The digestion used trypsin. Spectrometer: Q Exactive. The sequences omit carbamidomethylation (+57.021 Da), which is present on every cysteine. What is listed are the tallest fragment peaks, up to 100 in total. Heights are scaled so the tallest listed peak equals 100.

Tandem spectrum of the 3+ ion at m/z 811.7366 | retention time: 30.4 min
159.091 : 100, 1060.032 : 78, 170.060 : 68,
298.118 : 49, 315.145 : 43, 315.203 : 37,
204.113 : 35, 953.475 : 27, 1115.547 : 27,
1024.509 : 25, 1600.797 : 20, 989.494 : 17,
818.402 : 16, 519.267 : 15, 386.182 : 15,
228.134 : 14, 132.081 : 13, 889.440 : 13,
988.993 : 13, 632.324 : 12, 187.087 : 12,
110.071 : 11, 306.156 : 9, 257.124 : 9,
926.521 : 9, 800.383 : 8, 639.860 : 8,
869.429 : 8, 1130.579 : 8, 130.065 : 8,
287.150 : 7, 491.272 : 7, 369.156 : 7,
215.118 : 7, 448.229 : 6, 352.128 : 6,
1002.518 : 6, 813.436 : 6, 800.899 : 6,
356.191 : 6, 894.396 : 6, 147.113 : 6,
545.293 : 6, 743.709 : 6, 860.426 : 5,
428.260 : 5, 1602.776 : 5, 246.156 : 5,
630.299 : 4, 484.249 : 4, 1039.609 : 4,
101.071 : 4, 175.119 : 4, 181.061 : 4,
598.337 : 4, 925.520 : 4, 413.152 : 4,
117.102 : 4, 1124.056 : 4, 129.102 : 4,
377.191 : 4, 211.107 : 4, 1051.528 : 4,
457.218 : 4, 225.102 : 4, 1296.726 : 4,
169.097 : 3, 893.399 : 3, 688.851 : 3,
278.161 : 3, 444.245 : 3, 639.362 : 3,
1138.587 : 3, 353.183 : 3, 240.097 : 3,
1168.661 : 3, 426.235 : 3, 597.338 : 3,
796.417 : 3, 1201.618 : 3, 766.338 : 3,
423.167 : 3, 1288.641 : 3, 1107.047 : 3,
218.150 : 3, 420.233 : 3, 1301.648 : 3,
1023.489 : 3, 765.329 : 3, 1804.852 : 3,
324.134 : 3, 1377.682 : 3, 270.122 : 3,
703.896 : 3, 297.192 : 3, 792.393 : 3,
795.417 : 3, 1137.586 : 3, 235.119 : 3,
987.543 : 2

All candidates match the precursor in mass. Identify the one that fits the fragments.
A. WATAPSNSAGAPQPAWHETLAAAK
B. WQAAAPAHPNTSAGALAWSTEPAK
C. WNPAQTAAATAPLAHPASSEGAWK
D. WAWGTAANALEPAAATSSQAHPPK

B
Matched b and y ion counts: 4 for A, 23 for B, 2 for C and 2 for D.

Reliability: confident, 99%
Interpreted peaks:
y1 147.113
y2 218.150
y3 315.203
y4 444.245
y5 545.293
y6 632.324
y7 818.402
y8 889.440
y9 1002.518
y11 1130.579
y12 1201.618
y13 1288.641
y16 1600.797
y16²⁺ 800.899
y17²⁺ 869.429
y19²⁺ 953.475
y20²⁺ 988.993
y21²⁺ 1024.509
y22²⁺ 1060.032
y23²⁺ 1124.056
b2 315.145
b3 386.182
b4 457.218
y1-H2O 129.102
y3-H2O 297.192
y4-H2O 426.235
y7-H2O 800.383
y16-NH3²⁺ 792.393
y17-H2O²⁺ 860.426
y22-NH3²⁺ 1051.528
y23-NH3²⁺ 1115.547
b2-NH3 298.118
b3-NH3 369.156
a2 287.150
int AP 169.097
int HP 235.119
int PAH 306.156
int APAH 377.191
immonium Q 101.071
immonium H 110.071
immonium W 159.091
y20²⁺+i 989.494